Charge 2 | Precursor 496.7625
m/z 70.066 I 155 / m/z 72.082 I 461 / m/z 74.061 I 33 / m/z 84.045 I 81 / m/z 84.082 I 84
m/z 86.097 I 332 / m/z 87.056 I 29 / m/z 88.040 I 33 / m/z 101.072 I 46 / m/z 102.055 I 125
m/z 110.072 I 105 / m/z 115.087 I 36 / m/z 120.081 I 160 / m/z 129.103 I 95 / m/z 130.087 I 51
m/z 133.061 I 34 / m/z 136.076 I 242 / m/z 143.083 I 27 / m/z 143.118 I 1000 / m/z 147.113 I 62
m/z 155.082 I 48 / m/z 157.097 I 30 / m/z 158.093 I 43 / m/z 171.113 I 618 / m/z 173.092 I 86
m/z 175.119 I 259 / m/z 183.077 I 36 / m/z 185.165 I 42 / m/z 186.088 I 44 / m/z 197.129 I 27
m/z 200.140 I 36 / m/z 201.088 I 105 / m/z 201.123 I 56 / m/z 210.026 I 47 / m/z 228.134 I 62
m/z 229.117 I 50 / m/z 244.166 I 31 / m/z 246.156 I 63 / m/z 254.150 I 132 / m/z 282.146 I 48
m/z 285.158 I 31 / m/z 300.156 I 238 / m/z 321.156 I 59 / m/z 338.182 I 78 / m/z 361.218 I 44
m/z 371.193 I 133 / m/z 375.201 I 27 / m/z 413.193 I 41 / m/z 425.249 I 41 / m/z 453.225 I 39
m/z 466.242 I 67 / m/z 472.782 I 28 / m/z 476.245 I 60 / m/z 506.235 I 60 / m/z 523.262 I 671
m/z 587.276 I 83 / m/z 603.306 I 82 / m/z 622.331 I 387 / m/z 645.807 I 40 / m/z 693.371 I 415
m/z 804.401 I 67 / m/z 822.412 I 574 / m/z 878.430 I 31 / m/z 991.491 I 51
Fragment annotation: y1 +R 175.12; y2 +Y 338.18; y3 +Q 466.24; y4 +G 523.26; y5 +V 622.33; y6 +A 693.37; y7 +E 822.41; b2 +AV 171.11; b3 +E 300.16; b4 +A 371.19; y1-NH3 158.09; y2-NH3 321.16; y4-NH3 506.24; y7-H2O 804.40; b3-H2O 282.15; a2 143.12; internal VG-CO 129.10; internal VG 157.10; internal EA-CO 173.09; internal EA-H2O 183.08; internal GQ 186.09; internal EA 201.09; internal VE-CO 201.12; internal AVG 228.13; internal VE 229.12; internal VGQ 285.16; V immonium 72.08; E-H2O immonium 84.05; Q immonium 101.07; E immonium 102.06; Y immonium 136.08
Likeliest peptide: AVEAVGQYR
Confidence in the match: very high, 99%
Mods: none | Elemental formula: C43H69N13O14 | Intensity explained: 75% | Protein match: FAD-binding domain-containing protein (SMACR_07304, A0A8S8ZJW4)

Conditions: Sample: Sordaria macrospora. Sample details: material: mycelium; medium: Sordaria Westergaard's medium with 50 nM biotin and 40 mg/L arginine; time: 4 days growth; treatment: biotin boost 10 µM, 30 min; extract: biotin affinity purification (Strep-Tactin). Enzymatic digestion was performed using trypsin. The measurements were made on Q Exactive HF. Note that fragments of known charge are reported as if singly charged.